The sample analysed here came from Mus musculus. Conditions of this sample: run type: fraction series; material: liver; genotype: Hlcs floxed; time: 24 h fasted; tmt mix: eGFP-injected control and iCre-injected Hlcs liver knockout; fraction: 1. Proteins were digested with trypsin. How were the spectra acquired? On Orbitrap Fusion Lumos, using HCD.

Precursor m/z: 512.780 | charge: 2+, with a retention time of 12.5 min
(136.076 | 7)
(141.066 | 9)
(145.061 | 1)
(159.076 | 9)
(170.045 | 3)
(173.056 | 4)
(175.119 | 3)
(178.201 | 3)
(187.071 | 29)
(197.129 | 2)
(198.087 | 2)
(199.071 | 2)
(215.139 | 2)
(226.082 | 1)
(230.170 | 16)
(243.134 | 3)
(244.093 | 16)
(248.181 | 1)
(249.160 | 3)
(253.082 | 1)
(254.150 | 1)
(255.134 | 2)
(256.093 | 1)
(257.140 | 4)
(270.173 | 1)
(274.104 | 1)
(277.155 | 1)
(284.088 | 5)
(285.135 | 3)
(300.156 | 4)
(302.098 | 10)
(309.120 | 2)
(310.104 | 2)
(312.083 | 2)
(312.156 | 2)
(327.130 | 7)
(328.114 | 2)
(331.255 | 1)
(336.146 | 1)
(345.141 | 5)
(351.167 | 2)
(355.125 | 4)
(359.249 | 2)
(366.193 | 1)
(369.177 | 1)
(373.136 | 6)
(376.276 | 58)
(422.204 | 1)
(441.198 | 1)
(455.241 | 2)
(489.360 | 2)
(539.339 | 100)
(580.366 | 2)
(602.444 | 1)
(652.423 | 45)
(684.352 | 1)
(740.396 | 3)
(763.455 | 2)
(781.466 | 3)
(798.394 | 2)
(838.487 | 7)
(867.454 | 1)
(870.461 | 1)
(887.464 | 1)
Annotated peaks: 376.28 [y1 +K(tmt)] | 539.34 [y2 +Y] | 652.42 [y3 +L] | 781.47 [y4 +E] | 838.49 [y5 +G] | 187.07 [b2 +AD] | 244.09 [b3 +G] | 373.14 [b4 +E] | 359.25 [y1-NH3] | 763.46 [y4-H2O] | 226.08 [b3-H2O] | 355.13 [b4-H2O] | 159.08 [a2] | 345.14 [a4] | 145.06 [internal-DG-CO] | 173.06 [internal-DG] | 215.14 [internal-EL-CO] | 243.13 [internal-EL] | 249.16 [internal-LY-CO] | 277.16 [internal-LY] | 284.09 [internal-DGE-H2O] | 300.16 [internal-GEL] | 302.10 [internal-DGE] | 136.08 [imm Y] | 230.17 [whole tag]
Candidate: ADGELYK(tmt) (firm)
Modified residues: a TMT 6/10/11-plex tag on K7
Monoisotopic mass: 1023.5440 Da
Explained intensity: 80%
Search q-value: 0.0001
Source protein: Peroxisomal acyl-coenzyme A oxidase 3 (Acox3, Q9EPL9)
Location: 658-664
Species: Mus musculus
Neutral mass: 1023.545 Da